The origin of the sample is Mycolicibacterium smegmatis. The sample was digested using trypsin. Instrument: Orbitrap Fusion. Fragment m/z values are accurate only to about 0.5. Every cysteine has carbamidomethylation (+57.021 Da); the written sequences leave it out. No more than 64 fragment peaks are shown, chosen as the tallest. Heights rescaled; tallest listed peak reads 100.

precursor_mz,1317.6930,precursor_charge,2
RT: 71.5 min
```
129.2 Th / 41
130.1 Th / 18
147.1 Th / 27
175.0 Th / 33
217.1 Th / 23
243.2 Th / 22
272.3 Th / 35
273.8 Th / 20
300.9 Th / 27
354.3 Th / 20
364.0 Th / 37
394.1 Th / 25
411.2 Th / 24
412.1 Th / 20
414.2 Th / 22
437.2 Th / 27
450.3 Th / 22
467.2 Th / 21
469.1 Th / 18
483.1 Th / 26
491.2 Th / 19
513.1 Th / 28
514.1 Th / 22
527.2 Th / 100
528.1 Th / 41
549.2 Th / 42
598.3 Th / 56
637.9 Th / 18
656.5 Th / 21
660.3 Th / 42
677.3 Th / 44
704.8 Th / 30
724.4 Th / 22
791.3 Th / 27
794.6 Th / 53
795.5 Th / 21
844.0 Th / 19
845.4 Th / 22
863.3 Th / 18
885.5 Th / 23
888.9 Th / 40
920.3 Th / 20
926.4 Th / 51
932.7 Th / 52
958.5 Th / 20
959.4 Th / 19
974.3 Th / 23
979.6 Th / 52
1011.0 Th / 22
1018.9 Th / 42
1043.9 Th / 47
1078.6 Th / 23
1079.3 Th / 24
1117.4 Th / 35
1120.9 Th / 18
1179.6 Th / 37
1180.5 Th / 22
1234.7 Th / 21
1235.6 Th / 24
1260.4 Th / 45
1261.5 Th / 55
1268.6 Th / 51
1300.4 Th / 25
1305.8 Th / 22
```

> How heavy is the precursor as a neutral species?
The m/z less the proton mass (1.00728), all multiplied by 2, is 2633.371 Da.

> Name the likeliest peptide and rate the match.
{"FTDANKPAGQIWAGVVGQPVAPGTPR": "99%"}

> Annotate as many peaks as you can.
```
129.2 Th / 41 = n/a
130.1 Th / 18 = n/a
147.1 Th / 27 = n/a
175.0 Th / 33 = y1
217.1 Th / 23 = n/a
243.2 Th / 22 = n/a
272.3 Th / 35 = y2
273.8 Th / 20 = n/a
300.9 Th / 27 = n/a
354.3 Th / 20 = n/a
364.0 Th / 37 = b3
394.1 Th / 25 = n/a
411.2 Th / 24 = n/a
412.1 Th / 20 = n/a
414.2 Th / 22 = n/a
437.2 Th / 27 = n/a
450.3 Th / 22 = n/a
467.2 Th / 21 = n/a
469.1 Th / 18 = n/a
483.1 Th / 26 = n/a
491.2 Th / 19 = n/a
513.1 Th / 28 = n/a
514.1 Th / 22 = n/a
527.2 Th / 100 = y5
528.1 Th / 41 = y5 13C
549.2 Th / 42 = b5
598.3 Th / 56 = y6
637.9 Th / 18 = n/a
656.5 Th / 21 = n/a
660.3 Th / 42 = b6-NH3
677.3 Th / 44 = b6
704.8 Th / 30 = n/a
724.4 Th / 22 = n/a
791.3 Th / 27 = n/a
794.6 Th / 53 = y8
795.5 Th / 21 = y8 13C
844.0 Th / 19 = n/a
845.4 Th / 22 = b8
863.3 Th / 18 = n/a
885.5 Th / 23 = b9-NH3
888.9 Th / 40 = n/a
920.3 Th / 20 = n/a
926.4 Th / 51 = n/a
932.7 Th / 52 = n/a
958.5 Th / 20 = n/a
959.4 Th / 19 = n/a
974.3 Th / 23 = n/a
979.6 Th / 52 = y10 or y20 2+
1011.0 Th / 22 = n/a
1018.9 Th / 42 = n/a
1043.9 Th / 47 = y21 2+
1078.6 Th / 23 = y11
1079.3 Th / 24 = n/a
1117.4 Th / 35 = n/a
1120.9 Th / 18 = n/a
1179.6 Th / 37 = n/a
1180.5 Th / 22 = n/a
1234.7 Th / 21 = y13
1235.6 Th / 24 = n/a
1260.4 Th / 45 = n/a
1261.5 Th / 55 = n/a
1268.6 Th / 51 = n/a
1300.4 Th / 25 = n/a
1305.8 Th / 22 = y14
```

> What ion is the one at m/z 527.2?
What appears at m/z 527.2 is y5, namely the last 5 residues (PGTPR), charge 1+.

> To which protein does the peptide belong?
Alanine and proline-rich secreted protein Apa (MSMEG_3618, A0QYD3), residues 242 to 267.